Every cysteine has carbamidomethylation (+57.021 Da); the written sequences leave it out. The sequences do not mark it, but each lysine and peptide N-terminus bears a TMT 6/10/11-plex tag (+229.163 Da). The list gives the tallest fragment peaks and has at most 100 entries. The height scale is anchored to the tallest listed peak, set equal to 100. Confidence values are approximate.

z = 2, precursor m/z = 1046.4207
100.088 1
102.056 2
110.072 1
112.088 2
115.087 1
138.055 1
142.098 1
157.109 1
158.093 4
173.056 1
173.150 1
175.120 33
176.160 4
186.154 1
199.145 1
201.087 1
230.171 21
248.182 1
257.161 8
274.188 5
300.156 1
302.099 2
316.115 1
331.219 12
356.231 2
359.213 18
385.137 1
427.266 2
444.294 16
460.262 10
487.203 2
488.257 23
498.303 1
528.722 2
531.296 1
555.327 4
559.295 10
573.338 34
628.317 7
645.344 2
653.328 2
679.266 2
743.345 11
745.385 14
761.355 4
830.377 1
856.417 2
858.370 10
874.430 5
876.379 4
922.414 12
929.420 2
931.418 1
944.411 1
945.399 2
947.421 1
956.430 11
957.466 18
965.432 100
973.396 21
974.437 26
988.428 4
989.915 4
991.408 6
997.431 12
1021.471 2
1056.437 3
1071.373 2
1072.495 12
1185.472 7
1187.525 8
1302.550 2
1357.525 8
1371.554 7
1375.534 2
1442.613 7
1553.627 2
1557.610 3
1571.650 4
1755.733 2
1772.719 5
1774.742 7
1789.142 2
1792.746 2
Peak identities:
175.120: y1 +R
274.188: y2 +V
444.294: y4 +AV
573.338: y5 +E
745.385: y7 +GD
874.430: y8 +E
1021.471: y9 +M[+15.9949]
359.213: b1 +E
488.257: b2 +E
559.295: b3 +A
1071.373: b7
157.109: y1-H2O
158.093: y1-NH3
257.161: y2-NH3
356.231: y3-NH3
427.266: y4-NH3
555.327: y5-H2O
856.417: y8-H2O
957.466: y9-CH4SO
1072.495: y10-CH4SO
1187.525: y11-CH4SO
1302.550: y12-CH4SO
628.317: b4-H3PO4
743.345: b5-H3PO4
858.370: b6-H3PO4
973.396: b7-H3PO4
331.219: a1
460.262: a2
531.296: a3
997.431: p-H3PO4++
173.056: internal-GD
199.145: internal-VV
201.087: internal-EA
300.156: internal-EAV
302.099: internal-EGD
316.115: internal-DEA
102.056: immonium E
112.088: immonium R-NH3
230.171: cleaved tag
Best hit: EEAS[+79.9663]DDDM[+15.9949]EGDEAVVR
Probability correct: 99%
Could also be: nothing close
Modifications: phosphorylation on S4 and oxidation on M8
Formula: C76[13C]4H128N20[15N]O40PS
Calculated mass: 2090.8190 Da
Mass error: +3.7 ppm
Share of listed intensity explained: 56%
Bond coverage: 10 of 15
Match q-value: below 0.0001
Protein: U5 small nuclear ribonucleoprotein 200 kDa helicase (Snrnp200, Q6P4T2)
Protein positions: 222-237
Residues the ladder does not order: S4-D7, G10-D11, A13-V14

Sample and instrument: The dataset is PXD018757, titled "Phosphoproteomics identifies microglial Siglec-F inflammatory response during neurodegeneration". Organism(s): Mus musculus. Sample details: method: TMT labelled, phosphopeptide enrichment, LC-MS/MS. The digesting enzyme was trypsin. Precursors were fragmented using HCD.